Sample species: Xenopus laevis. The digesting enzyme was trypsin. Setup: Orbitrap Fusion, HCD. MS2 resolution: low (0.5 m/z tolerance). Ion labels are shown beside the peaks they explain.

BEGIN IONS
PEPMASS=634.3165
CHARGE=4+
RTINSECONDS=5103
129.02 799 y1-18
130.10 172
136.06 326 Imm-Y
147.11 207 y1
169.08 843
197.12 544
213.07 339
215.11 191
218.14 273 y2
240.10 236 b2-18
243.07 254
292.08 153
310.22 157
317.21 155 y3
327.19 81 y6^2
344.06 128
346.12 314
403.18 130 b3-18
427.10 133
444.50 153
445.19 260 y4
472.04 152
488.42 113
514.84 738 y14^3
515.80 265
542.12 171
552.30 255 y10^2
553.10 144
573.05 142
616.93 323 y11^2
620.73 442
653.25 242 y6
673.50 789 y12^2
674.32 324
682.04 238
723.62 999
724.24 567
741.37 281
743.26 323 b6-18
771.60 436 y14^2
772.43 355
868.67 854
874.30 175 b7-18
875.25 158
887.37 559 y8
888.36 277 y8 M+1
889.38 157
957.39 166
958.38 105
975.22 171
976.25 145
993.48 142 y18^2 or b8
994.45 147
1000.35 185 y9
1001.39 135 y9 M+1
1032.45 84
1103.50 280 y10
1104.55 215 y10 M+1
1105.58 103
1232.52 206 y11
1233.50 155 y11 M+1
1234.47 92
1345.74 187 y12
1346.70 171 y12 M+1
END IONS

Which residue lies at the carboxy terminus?
Residue: lysine (K).

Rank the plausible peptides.
1. EQYKPDMTPVLECIFSHAQVAK, probability 99%

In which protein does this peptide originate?
acetyl-CoA carboxylase (LOC108715603, A0A1L8HZX3), residues 1118 to 1139.

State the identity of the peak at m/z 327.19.
m/z: 327.19 | Ion: y6^2 | Description: the last 6 residues (HAQVAK), charge 2+

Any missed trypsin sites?
Missed cleavages: none.

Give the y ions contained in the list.
y1, y2, y3, y4, y6, y8, y9, y10, y11, y12 and y14.